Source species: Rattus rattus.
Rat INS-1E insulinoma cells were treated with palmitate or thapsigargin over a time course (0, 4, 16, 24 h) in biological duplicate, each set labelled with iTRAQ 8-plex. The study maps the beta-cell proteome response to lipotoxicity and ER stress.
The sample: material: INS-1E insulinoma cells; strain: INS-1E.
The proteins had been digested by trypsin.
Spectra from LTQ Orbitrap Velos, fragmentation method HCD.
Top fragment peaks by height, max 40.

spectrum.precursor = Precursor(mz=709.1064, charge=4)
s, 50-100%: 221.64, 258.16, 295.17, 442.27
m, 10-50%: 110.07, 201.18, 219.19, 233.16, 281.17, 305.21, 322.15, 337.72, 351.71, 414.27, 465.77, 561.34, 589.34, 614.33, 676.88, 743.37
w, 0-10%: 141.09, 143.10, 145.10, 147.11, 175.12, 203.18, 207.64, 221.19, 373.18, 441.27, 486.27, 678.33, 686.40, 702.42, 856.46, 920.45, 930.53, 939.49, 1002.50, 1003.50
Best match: (itraq8)-HFILDEC(cam)DK(itraq8)M(ox)LEQLDM(ox)R
Confidence: 0.99
Molecular formula: C107[13C]14H197N31[15N]2O38S3
Bond coverage: 8 of 16
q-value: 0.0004
Neutral mass: 2832.396 Da
Residues the ladder does not order: L4-D5, E6-M10, L11-E12, Q13-D15
Labelled peaks:
- b1, 442.27
- b2^2, 295.17
- b1^2, 221.64
- y2-64, 258.16
- b2, 589.34
- H immonium, 110.07
- y2, 322.15
- b3^2, 351.71
- a1, 414.27
- b5^2, 465.77
- y6-64, 743.37
- y5-64, 614.33
- tag ion, 305.21
- a2, 561.34
- y7-64, 856.46
- b3, 702.42
- y1, 175.12
- y3-64, 373.18
- y4-64, 486.27
- y7, 920.45
- y5, 678.33
- b5, 930.53